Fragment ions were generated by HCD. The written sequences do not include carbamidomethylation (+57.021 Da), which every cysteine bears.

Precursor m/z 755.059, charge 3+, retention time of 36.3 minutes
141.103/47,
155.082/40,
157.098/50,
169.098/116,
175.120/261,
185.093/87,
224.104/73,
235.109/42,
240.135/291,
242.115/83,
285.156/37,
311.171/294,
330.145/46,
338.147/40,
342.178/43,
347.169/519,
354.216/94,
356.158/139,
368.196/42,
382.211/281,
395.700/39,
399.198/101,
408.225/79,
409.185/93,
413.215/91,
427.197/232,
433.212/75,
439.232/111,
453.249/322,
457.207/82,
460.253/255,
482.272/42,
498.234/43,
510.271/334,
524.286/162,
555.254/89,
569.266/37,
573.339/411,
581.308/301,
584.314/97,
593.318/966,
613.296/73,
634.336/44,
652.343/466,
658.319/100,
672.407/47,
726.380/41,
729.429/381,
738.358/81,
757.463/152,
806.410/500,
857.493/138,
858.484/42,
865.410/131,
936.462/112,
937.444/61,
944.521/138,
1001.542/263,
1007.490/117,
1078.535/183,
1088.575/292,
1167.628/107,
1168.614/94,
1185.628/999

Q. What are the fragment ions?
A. [(141.103, "internal AP-CO"), (155.082, "internal PG"), (157.098, "internal GV"), (169.098, "internal AP"), (175.120, "y1"), (185.093, "internal PS"), (224.104, "internal PGS-H2O"), (240.135, "b3"), (242.115, "internal PGS"), (285.156, "internal QGV"), (311.171, "b4"), (330.145, "y3-NH3"), (347.169, "y3"), (354.216, "a5"), (356.158, "internal PGSGG"), (382.211, "b5"), (427.197, "internal PGSGGA"), (439.232, "internal PAAAAG"), (453.249, "b6"), (457.207, "internal PSGSQ"), (460.253, "y4"), (524.286, "b7"), (573.339, "y5"), (581.308, "b8"), (584.314, "y12-H2O 2+"), (593.318, "y12 2+"), (634.336, "b9-H2O"), (652.343, "b9"), (672.407, "y6"), (729.429, "y7"), (857.493, "y8"), (944.521, "y9"), (1001.542, "y10"), (1007.490, "b14"), (1078.535, "b15"), (1088.575, "y11"), (1167.628, "y12-H2O"), (1185.628, "y12")]

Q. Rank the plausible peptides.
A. AAPAAAAGAPGSGGAPSGSQGVLIGDR, probability 98%

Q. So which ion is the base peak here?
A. Peak m/z 1185.628 -> y12: the last 12 residues (PSGSQGVLIGDR), charge 1+.